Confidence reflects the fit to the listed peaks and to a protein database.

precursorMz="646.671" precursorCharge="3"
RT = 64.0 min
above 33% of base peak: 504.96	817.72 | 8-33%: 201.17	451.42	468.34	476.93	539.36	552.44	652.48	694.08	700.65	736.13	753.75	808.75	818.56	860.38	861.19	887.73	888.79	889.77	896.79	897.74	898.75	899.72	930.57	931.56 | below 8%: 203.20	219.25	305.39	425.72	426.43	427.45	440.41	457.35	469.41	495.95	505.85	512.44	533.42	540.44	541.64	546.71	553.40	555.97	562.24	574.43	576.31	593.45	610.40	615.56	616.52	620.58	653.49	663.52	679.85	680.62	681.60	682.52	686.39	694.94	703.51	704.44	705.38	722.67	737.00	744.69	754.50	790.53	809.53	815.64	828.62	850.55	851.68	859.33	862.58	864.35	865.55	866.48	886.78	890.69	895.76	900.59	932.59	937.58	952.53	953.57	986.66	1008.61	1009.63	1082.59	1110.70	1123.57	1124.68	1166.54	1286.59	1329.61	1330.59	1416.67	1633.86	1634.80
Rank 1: (+304.21)-YALYDASFETK(+304.21), carrying a sodium ion in place of a proton (+21.982 Da) at an undetermined site [highly likely, 90%]
Measured neutral mass: 1936.991 Da
Peak identities: {"440.41": "a1", "451.42": "y1", "468.34": "b1", "504.96": "y6++", "539.36": "b2", "540.44": "b2 isotope", "552.44": "y2", "553.40": "y2 isotope", "652.48": "b3", "653.49": "b3 isotope", "686.39": "y3-NH3", "694.08": "b9++", "700.65": "y9++", "703.51": "y3", "736.13": "y10++", "815.64": "b4", "850.55": "y4", "930.57": "b5", "931.56": "b5 isotope", "937.58": "y5", "1008.61": "y6", "1009.63": "y6 isotope", "1123.57": "y7", "1124.68": "y7 isotope", "1286.59": "y8"}

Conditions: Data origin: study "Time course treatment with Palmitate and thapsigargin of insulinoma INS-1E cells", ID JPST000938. Sample species: Rattus rattus. Recorded for this sample: material: INS-1E insulinoma cells; strain: INS-1E. The sample was digested using trypsin. Spectra from LTQ Orbitrap Velos, fragmentation method CID. MS2 resolution: low (0.5 m/z tolerance).